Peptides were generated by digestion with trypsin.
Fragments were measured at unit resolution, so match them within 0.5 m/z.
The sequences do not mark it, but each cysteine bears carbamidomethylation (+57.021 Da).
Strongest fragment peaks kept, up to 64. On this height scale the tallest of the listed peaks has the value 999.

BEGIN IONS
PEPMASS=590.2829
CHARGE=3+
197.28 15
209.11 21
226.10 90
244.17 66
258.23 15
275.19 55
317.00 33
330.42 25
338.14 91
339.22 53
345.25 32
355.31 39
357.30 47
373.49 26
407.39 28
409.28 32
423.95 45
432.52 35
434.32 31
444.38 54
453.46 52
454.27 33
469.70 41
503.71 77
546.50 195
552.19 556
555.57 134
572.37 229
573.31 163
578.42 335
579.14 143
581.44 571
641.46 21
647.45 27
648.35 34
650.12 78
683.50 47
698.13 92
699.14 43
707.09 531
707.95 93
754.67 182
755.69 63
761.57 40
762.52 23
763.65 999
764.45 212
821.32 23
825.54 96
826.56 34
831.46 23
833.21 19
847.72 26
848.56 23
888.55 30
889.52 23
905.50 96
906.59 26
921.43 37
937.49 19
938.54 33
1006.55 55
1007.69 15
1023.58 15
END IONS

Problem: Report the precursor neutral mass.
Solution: Subtract 1.00728 from the m/z and multiply the result by 3: 1767.827 Da.

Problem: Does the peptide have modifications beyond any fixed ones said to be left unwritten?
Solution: No, none to report.

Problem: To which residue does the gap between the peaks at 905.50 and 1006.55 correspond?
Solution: The residue matching the gap of 101.05 is threonine (T), residue mass 101.05.

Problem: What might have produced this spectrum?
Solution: DKINEYTGSNNEEKK
Match probability: 0.99

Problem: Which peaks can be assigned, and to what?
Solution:
226.10 → b2-H2O
244.17 → b2
275.19 → y2
357.30 → b3
552.19 → y14 3+
572.37 → a5
647.45 → y5
683.50 → b12 2+
698.13 → y12-H2O 2+
707.09 → y12 2+
754.67 → y13-H2O 2+
761.57 → y6
762.52 → y6 13C
763.65 → y13 2+
831.46 → y7-NH3
905.50 → y8
906.59 → y8 13C
921.43 → b8
1006.55 → y9
1007.69 → y9 13C

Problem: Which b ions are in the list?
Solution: b2, b3, b8 and b12.

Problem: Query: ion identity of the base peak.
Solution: The annotation at m/z 763.65 is y13 2+, which stands for the last 13 residues (INEYTGSNNEEKK), charge 2+.